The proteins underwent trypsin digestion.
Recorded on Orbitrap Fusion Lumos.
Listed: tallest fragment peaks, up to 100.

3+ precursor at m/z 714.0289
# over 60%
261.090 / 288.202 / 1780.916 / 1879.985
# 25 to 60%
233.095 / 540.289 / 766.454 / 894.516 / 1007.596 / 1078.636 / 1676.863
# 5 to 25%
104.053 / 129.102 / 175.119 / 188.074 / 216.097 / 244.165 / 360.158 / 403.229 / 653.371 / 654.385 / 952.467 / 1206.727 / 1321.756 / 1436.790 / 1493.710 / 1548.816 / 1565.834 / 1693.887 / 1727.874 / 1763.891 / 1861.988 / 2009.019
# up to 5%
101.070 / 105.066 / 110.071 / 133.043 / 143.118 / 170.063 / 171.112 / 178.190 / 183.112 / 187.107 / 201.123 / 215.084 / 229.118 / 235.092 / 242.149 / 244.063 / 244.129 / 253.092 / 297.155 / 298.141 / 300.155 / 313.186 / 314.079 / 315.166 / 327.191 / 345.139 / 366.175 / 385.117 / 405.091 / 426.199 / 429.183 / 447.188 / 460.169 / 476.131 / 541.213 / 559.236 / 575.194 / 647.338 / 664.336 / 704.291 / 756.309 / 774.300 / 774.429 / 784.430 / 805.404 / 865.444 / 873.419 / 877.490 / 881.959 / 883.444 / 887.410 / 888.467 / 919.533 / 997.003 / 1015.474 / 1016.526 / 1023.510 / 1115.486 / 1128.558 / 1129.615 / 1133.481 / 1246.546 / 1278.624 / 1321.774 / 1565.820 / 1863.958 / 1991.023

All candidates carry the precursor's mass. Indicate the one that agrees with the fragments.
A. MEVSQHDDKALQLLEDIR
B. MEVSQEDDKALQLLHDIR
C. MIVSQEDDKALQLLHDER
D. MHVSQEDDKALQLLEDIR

B fits best.

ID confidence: 99%
Ion assignments: y1 = 175.119, y2 = 288.202, y3 = 403.229, y4 = 540.289, y5 = 653.371, y5^2 = 327.191, y6 = 766.454, y7 = 894.516, y8 = 1007.596, y9 = 1078.636, y10 = 1206.727, y11 = 1321.756, y12 = 1436.790, y13 = 1565.834, y14 = 1693.887, y15 = 1780.916, y16 = 1879.985, y17 = 2009.019, b2 = 261.090, b3 = 360.158, b4 = 447.188, b6 = 704.291, b10 = 1133.481, b11 = 1246.546, y7-NH3 = 877.490, y13-NH3 = 1548.816, y14-NH3 = 1676.863, y15-NH3 = 1763.891, y15-H2O^2 = 881.959, y16-H2O = 1861.988, y17-H2O = 1991.023, b4-H2O = 429.183, a2 = 233.095, int VS = 187.107, int EV-CO = 201.123, int SQ = 216.097, int EV = 229.118, int LQ = 242.149, int DK = 244.129, int HD = 253.092, int VSQ-H2O = 297.155, int ALQ = 313.186, int VSQ = 315.166, int SQE = 345.139, int LHD = 366.175, int SQED = 460.169, imm. Q = 101.070, imm. M = 104.053, imm. H = 110.071